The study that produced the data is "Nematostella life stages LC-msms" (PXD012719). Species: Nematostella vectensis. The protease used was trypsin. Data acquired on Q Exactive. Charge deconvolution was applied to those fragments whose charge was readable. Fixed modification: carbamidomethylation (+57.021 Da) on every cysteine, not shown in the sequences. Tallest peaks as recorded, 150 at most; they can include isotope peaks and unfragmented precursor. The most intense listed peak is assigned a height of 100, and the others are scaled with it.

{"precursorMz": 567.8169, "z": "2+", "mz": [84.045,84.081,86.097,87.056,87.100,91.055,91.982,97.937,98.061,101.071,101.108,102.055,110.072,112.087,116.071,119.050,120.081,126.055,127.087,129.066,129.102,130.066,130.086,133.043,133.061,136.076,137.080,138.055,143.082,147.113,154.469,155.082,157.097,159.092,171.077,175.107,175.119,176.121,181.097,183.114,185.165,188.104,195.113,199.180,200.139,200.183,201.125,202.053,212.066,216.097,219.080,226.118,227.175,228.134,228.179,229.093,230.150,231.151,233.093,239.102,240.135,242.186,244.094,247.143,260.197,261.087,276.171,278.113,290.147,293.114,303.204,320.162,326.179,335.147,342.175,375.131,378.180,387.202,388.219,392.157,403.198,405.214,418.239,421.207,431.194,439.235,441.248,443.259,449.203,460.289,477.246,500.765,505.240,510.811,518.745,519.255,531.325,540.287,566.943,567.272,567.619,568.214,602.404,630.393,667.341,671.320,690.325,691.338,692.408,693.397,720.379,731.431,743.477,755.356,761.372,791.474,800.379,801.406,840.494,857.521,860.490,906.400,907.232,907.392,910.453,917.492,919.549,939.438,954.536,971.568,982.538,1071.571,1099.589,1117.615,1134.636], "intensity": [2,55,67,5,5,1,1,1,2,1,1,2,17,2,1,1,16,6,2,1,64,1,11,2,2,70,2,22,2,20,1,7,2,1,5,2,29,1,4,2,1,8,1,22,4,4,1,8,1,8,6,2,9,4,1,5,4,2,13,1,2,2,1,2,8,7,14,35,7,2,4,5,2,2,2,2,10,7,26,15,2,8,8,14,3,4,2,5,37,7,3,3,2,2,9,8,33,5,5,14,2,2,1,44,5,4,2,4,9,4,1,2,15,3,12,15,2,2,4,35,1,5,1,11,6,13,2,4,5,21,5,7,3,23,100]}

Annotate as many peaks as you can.
175.119: y(1) +R, 290.147: y(2) +D, 418.239: y(3) +K, 531.325: y(4) +L, 630.393: y(5) +V, 743.477: y(6) +L, 857.521: y(7) +N, 971.568: y(8) +N, 278.113: b(2) +YN, 392.157: b(3) +N, 505.240: b(4) +L, 840.494: y(7)-NH3, 954.536: y(8)-NH3, 261.087: b(2)-NH3, 375.131: b(3)-NH3, 477.246: a(4), 342.175: int NNL, 441.248: int NNLV, 84.081: immonium K-NH3, 86.097: immonium L/I, 87.056: immonium N, 101.108: immonium K, 112.087: immonium R-NH3, 136.076: immonium Y, 87.100: immonium L/I 13C, 137.080: immonium Y 13C, 176.121: y(1) 13C

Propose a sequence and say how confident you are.
YNNLVLKDR
Assignment confidence: 0.99
Alternatives: none